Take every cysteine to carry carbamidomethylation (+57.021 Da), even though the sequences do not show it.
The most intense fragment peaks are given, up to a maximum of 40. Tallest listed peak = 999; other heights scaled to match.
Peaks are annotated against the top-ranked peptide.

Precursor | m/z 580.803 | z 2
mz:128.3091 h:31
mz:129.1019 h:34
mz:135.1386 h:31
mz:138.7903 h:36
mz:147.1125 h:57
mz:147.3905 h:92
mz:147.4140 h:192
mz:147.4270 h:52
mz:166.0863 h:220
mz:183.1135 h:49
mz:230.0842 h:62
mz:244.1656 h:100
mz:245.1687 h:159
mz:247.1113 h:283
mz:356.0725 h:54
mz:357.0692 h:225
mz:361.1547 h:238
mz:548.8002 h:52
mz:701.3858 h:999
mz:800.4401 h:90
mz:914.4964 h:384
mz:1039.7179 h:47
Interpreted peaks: 129.1019 = y1-H2O; 147.1125 = y1; 183.1135 = b2-CH4SO; 247.1113 = b2; 361.1547 = b3; 548.8002 = precursor-CH4SO++; 701.3858 = y6; 914.4964 = y8
Suggested sequence: VM(+15.99)NVPSQLEK
Reliability: strong, 90%
Modified residues: oxidation on M2
Chemical formula: C49H85N13O17S
Calculated mass: 1159.5907 Da
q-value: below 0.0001
Protein match: DNA repair protein RAD50 (LOC113498435, A0A7E5W0S4)
Species: Trichoplusia ni
Observed mass: 1159.591 Da
Residues whose order the peaks leave open: V1-M2, P5-E9

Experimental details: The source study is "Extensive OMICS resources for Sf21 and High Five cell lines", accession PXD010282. Organisms in this study: Spodoptera frugiperda and Trichoplusia ni. Protein cleavage by trypsin. The peak lists were processed by MaxQuant, which moves fragments of known charge to their 1+ m/z.